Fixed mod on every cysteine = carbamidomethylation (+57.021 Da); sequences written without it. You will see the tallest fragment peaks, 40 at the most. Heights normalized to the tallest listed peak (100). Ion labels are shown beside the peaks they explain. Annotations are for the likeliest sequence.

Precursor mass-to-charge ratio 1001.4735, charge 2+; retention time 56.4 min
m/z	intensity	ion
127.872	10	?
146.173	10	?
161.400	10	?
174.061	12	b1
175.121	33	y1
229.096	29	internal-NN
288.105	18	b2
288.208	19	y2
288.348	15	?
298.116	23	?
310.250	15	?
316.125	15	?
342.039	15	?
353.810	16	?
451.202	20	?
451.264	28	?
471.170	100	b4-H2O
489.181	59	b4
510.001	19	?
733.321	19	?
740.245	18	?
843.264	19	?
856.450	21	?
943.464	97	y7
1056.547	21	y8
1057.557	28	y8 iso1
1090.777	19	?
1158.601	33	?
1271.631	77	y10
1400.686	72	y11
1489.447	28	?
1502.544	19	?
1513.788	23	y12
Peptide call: (+42.01)-MNNSLENTISFEEYIR (very strong, 99%)
Modified residues: acetylation on the N-terminus
Mass error: +8.7 ppm
Explained intensity: 61%
Bond coverage: 9 of 15
Organism: Homo sapiens
Order not shown by the fragments: N3-S4, N7-T8, S10-Y14

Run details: In terms of species, the sample is from Homo sapiens. The digesting enzyme was trypsin. Fragmentation | HCD.